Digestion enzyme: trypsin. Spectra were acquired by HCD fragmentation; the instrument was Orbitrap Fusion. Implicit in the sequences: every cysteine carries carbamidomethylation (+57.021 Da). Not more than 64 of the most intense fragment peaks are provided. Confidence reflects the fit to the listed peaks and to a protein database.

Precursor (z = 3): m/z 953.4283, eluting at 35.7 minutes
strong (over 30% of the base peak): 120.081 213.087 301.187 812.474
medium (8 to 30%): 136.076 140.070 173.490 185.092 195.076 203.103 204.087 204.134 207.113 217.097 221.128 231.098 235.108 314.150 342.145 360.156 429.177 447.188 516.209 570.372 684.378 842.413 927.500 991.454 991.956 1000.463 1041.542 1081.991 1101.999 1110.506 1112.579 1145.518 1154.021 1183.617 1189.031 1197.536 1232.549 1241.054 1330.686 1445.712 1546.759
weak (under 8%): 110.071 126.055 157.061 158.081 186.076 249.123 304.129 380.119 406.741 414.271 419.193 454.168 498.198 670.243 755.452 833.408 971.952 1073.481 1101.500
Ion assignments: 204.134 y_2 +GK; 301.187 y_3 +P; 414.271 y_4 +L; 570.372 y_5 +R; 755.452 y_7 +GQ; 812.474 y_8 +G; 406.741 y_8++; 927.500 y_9 +D; 1041.542 y_10 +N; 1112.579 y_11 +A; 1183.617 y_12 +A; 1330.686 y_13 +F; 1445.712 y_14 +D; 1546.759 y_15 +T; 842.413 y_16++ +H; 971.952 y_19++ +GSD; 1000.463 y_20++ +G; 1081.991 y_21++ +Y; 1110.506 y_22++ +G; 1154.021 y_23++ +S; 1197.536 y_24++ +S; 1241.054 y_25++ +S; 231.098 b_2 +ET; 833.408 y_16-H2O++; 991.454 y_20-H2O++; 991.956 y_20-NH3++; 1073.481 y_21-NH3++; 1101.500 y_22-H2O++; 1101.999 y_22-NH3++; 1145.518 y_23-NH3++; 1189.031 y_24-NH3++; 1232.549 y_25-NH3++; 213.087 b_2-H2O; 360.156 b_3-H2O; 447.188 b_4-H2O; 203.103 a_2; 207.113 int. FS-CO; 217.097 int. FS-H2O; 221.128 int. TF-CO; 235.108 int. FS; 249.123 int. TF; 110.071 imm H; 120.081 imm F; 136.076 imm Y
Putative peptide: ETFSSSGYGGSDHTDFAANDGGQRLPGK [0.99]
Modified residues: none; Monoisotopic mass: 2857.2539 Da; Mass error: +3.2 ppm; Share of listed intensity explained: 82%; Cleavages seen: 22 of 27; Observed mass: 2857.263 Da; Residues whose order the peaks leave open: E1-T2, G10-D12, G22-Q23, G27-K28